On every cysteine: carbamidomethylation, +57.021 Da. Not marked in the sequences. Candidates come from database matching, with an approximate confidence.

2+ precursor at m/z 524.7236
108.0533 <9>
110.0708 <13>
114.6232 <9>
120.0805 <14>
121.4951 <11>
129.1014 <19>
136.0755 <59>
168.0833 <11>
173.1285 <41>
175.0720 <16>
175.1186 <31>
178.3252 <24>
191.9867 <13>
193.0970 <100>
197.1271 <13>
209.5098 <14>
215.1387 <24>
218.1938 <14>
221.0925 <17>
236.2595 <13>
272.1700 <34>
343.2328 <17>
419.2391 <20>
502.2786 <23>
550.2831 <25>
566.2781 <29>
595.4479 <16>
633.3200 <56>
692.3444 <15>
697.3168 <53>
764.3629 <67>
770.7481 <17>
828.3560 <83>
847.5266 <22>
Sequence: GYMMM(ox)FPR
Certainty: more likely than not, 65%
Lower-ranked matches: GYMM(ox)MFPR (less likely, 30%)
The doubt is over which residue is modified.
Organism: Homo sapiens; Neutral mass: 1047.433 Da
Annotated peaks for the leading candidate: a2 193.0970; y6 828.3560; y6-CH4SO 764.3629; imm. Y 136.0755; y5-CH4SO 633.3200; y5 697.3168; y2 272.1700; y1 175.1186; y4 566.2781; y4-CH4SO 502.2786; y3 419.2391; b2 221.0925; imm. F 120.0805

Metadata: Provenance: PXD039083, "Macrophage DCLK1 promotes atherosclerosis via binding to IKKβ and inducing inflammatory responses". Sample origin: Homo sapiens. The sample: strain: HEK293T; material: cell lysate immunoprecipitate; genotype: Flag-DCLK1 overexpression; extract: co-immunoprecipitation. Cleaved with trypsin. Fragmentation by HCD; spectra measured on Q Exactive Plus.